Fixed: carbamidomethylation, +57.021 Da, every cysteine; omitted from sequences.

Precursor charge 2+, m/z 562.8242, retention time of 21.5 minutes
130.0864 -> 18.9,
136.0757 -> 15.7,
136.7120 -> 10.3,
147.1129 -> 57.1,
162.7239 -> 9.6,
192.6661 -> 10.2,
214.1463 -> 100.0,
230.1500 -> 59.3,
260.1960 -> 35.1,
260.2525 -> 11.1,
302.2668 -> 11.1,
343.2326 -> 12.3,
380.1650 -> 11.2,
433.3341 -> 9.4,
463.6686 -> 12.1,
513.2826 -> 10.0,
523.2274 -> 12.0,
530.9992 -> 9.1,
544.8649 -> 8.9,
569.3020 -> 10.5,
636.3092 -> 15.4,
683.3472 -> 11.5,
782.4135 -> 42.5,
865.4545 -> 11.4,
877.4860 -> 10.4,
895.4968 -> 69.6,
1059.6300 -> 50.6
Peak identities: 130.09 (y1-NH3) | 147.11 (y1) | 230.15 (b2) | 260.20 (y2) | 343.23 (b3) | 782.41 (y7) | 865.45 (b8) | 877.49 (y8-H2O) | 895.50 (y8)
Sequence: KTLSSFSNLK (80%)
Neutral mass: 1123.634 Da

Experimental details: The proteins had been digested by trypsin. Which instrument? Q Exactive.